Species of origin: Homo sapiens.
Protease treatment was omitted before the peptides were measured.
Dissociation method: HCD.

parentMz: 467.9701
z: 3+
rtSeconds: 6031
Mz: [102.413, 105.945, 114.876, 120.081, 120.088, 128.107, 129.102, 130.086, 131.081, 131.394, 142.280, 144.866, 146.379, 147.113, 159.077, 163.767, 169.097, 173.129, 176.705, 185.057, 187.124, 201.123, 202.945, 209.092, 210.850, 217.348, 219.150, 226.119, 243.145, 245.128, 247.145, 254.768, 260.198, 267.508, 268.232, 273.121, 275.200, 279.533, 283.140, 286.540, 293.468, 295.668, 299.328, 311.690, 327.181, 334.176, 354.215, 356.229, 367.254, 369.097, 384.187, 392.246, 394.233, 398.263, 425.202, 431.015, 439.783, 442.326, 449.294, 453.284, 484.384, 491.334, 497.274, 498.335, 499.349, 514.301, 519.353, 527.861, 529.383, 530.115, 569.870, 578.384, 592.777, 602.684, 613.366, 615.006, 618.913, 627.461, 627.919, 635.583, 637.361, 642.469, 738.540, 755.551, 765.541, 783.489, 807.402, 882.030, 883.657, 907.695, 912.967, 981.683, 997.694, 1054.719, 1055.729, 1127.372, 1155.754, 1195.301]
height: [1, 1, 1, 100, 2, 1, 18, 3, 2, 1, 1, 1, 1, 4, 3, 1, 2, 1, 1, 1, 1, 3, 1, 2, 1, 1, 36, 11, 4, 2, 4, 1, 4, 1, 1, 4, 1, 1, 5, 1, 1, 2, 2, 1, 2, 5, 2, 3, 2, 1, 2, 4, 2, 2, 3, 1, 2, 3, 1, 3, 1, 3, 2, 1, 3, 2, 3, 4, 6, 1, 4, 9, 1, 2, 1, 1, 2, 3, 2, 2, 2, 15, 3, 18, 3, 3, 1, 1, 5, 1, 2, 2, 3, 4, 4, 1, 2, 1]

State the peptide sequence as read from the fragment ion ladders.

A neutral mass of 1400.888 Da follows from the precursor at m/z 467.9701 with charge 3+.

Beginning at water plus a proton (19.018), read the y ions from the C-terminus:
y1 147.113: +128.095 = K
y2 260.198: +113.085 = L/I
y4 529.383: +269.185 = a gap that may be L/I + R (this step gives no order)
y5 642.469: +113.086 = L/I
y6 755.551: +113.082 = L/I
y7 883.657: +128.106 = K
y8 997.694: +114.037 = N
y9 1054.719: +57.025 = G
y10 1155.754: +101.035 = T
Whole peptide (MH+) minus the last y ion: 246.14 = a gap that may be F + V (this step gives no order)

Partial sequence: [gap 246.14]TGNKLL[gap 269.185]LK. I and L are not distinguished.

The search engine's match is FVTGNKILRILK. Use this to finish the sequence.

246.14 Da is FV, whose residues add up to 246.137.
269.185 Da is RI, whose residues add up to 269.185.
The peptide's calculated mass is 1400.887 Da.

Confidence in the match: very high, 99%
Identified fragments:
120.081	immonium F
129.102	y1-H2O+
130.086	y1-NH3+
131.081	TG-CO internal
147.113	y1+
159.077	TG internal
173.129	VT-CO internal
201.123	VT internal
219.150	a2+
243.145	NK internal
247.145	b2+
260.198	y2+
273.121	TGN internal
356.229	NKI internal
442.326	y7++
499.349	y8++
519.353	y9-NH3++
527.861	y9++
529.383	y4+
569.870	y10-NH3++
578.384	y10++
618.913	y11-H2O++
627.919	y11++
642.469	y5+
755.551	y6+
883.657	y7+
997.694	y8+
1054.719	y9+
1055.729	y9+ M+1
1155.754	y10+